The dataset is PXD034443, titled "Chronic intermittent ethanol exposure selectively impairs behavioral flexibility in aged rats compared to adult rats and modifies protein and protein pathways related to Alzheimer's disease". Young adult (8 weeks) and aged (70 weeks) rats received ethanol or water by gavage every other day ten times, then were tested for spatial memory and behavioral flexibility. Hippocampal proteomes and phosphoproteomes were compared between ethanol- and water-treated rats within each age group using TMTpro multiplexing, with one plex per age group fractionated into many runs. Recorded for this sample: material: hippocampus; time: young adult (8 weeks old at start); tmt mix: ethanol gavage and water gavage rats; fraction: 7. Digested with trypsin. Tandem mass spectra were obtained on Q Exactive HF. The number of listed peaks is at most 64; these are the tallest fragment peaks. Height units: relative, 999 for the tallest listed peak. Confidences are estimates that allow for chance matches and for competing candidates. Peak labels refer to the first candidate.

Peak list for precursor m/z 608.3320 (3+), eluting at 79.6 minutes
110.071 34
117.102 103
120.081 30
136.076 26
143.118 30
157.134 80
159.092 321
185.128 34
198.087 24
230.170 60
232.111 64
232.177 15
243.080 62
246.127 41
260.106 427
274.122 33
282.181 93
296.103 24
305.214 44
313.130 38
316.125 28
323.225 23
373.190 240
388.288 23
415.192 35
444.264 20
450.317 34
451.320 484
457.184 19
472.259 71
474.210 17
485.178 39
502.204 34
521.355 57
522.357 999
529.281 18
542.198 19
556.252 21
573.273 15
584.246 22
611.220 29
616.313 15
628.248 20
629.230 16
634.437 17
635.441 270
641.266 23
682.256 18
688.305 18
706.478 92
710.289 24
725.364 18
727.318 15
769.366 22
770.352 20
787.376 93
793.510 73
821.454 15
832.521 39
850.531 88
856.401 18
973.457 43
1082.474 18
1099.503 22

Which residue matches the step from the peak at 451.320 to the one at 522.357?
It works out to 71.037, which fits alanine (A) (residue mass 71.037).

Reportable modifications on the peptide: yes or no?
Yes, record carbamidomethylation on C2 and a TMTpro tag on K15.

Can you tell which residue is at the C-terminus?
Lysine, written K.

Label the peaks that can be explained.
y1 at 451.32 | y2 at 522.36 | y3 at 635.44 | y4 at 706.48 | y5 at 793.51 | y6 at 850.53 | b2 at 260.11 | b3 at 373.19 | b4 at 472.26 | b5 at 529.28 | b6 at 616.31 | b8 at 787.38 | b9 at 973.46 | y6-H2O at 832.52 | b8-H2O at 769.37 | b8-NH3 at 770.35 | b11-H2O at 1099.50 | a2 at 232.11 | a4 at 444.26 | int AI-CO at 157.13 | int AI at 185.13 | int C[Carbamidomethyl]I-CO at 246.13 | int C[Carbamidomethyl]I at 274.12 | int GSGN at 316.13 | Imm-W at 159.09 | tag ion at 305.21

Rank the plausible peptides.
- VC[Carbamidomethyl]IVGSGNWGSAIAK[TMTpro] (confident)

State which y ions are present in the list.
y1, y2, y3, y4, y5 and y6.

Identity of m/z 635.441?
The peak at m/z 635.441 is the ion y3, which here means the last 3 residues (IAK), charge 1+.

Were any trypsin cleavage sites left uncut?
Missed sites: 0.